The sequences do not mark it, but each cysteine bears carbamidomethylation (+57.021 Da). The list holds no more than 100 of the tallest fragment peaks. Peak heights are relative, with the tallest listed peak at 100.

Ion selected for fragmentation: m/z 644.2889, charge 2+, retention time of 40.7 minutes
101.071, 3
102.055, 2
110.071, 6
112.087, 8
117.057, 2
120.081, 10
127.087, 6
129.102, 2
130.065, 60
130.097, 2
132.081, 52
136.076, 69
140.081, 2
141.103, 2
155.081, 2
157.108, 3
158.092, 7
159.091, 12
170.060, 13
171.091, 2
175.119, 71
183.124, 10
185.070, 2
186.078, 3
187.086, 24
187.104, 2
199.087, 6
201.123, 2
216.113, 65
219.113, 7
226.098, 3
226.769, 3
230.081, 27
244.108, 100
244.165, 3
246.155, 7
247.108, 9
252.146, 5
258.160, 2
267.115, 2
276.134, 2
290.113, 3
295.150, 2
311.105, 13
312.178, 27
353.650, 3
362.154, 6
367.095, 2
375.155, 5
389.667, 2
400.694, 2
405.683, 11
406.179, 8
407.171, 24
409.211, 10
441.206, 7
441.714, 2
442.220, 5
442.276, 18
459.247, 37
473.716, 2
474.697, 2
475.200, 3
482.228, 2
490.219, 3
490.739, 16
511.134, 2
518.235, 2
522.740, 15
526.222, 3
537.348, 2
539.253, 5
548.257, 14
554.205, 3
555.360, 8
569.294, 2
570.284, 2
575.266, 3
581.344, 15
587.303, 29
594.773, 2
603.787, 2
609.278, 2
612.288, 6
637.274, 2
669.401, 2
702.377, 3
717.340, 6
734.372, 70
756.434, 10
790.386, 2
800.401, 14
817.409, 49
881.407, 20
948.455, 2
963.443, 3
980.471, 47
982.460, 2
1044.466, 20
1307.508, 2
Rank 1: GWYM[Oxidation]FQFHR
Conf.: 99%
Mods: oxidation on M4
Elemental formula: C62H78N16O13S
Monoisotopic mass: 1286.5655 Da
Mass error: -1.7 ppm
Backbone bonds with an ion: 7 of 8
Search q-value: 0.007
Species: Mus musculus
Specificity: one end was not made by the enzyme
Residues the ladder does not order: G1-W2
Assignments: 101.071: imm(Q), 110.071: imm(H), 112.087: imm(R-NH3), 120.081: imm(F), 136.076: imm(Y), 157.108: y1-H2O, 158.092: y1-NH3, 159.091: imm(W), 175.119: y1, 216.113: a2, 226.098: b2-H2O, 244.108: b2, 276.134: internal FQ, 295.150: y2-NH3, 311.105: internal YM[Oxidation], 312.178: y2, 407.171: b3, 409.211: y6-CH4SO(2+), 441.206: y6(2+), 442.220: y3-NH3, 459.247: y3, 490.739: y7-CH4SO(2+), 522.740: y7(2+), 554.205: b4, 569.294: y4-H2O, 587.303: y4, 612.288: precursor-CH4SO(2+), 637.274: b5-CH4SO, 717.340: y5-NH3, 734.372: y5, 817.409: y6-CH4SO, 881.407: y6, 980.471: y7-CH4SO, 1044.466: y7

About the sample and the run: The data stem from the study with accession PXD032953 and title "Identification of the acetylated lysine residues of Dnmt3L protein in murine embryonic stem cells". The specimen is from Mus musculus. Conditions of this sample: strain: embryonic stem cells; material: FLAG immunoprecipitate, gel band near 50 kDa; extract: anti-FLAG immunoprecipitation, in-gel trypsin/LysC digest. The proteins were cleaved with trypsin. Mass spectrometer used: Q Exactive.